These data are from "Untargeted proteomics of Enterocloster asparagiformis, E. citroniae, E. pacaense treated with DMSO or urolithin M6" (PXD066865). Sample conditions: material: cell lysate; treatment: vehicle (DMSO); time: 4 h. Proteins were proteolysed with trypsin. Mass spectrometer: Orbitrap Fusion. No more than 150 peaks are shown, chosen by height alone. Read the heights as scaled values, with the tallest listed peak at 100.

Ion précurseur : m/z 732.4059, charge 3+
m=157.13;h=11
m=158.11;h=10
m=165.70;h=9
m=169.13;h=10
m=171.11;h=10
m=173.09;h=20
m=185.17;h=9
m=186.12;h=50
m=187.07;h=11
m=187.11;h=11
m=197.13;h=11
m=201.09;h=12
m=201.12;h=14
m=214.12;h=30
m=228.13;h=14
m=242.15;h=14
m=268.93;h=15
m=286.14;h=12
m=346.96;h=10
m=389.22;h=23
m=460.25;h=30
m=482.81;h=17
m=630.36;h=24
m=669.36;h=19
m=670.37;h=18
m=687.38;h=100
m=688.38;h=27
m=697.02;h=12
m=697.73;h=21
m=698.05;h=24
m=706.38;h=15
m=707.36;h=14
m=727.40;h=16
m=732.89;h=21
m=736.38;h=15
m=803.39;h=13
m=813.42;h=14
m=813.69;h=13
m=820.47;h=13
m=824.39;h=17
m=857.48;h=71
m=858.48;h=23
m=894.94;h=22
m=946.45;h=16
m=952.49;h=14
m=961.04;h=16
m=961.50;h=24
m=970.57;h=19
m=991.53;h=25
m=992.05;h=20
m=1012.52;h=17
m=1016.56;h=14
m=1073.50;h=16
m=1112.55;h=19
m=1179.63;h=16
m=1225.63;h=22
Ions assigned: 687.38 (y8), 857.48 (y10), 186.12 (a2), 214.12 (b2), 460.25 (y5), 688.38 (y8 isotope), 991.53 (y20++), 630.36 (y7), 858.48 (y10 isotope), 389.22 (y4), 1225.63 (b11), 669.36 (b6), 1112.55 (b10), 970.57 (y11), 228.13 (internal NL), 242.15 (internal GLA), 820.47 (y17++), 187.07 (internal EG), 187.11 (y2-NH3), 171.11 (internal LG)
Top hit: NVNLDIKEGEILGIGGLAGQGK
Chance of being right: 0.90
Calculated mass: 2194.1957 Da
Matched intensity: 50%
Protein match: Sugar ABC transporter ATP-binding protein (WMQ36_17745, A0ABV1D8V5)